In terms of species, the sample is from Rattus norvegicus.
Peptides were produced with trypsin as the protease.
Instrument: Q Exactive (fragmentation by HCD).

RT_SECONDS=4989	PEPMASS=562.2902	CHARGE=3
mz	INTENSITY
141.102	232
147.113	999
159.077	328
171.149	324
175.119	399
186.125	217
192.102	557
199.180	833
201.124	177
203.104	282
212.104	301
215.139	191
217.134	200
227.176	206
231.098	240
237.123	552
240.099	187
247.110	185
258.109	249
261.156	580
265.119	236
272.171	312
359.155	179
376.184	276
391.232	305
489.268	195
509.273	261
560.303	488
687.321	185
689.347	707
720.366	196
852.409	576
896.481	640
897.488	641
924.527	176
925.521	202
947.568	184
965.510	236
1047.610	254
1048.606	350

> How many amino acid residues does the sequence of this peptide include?
16 residues in total.

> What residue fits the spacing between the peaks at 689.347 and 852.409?
Between the peaks lies a gap of 163.062, matching tyrosine (Y), for which the residue mass is 163.063.

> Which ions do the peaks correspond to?
a2 = 141.10, y1 = 147.11, y2-H2O = 186.13, y3 = 261.16, y4-NH3 = 359.16, y4 = 376.18, y5 = 489.27, b5 = 509.27, y6 = 560.30, y7 = 689.35, b7 = 720.37, y8 = 852.41

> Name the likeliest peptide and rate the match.
#1 PAKPDPNLYEALDGGK	0.99

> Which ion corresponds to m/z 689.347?
m/z 689.347 is y7: the last 7 residues (EALDGGK), charge 1+.

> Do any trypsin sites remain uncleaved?
Zero.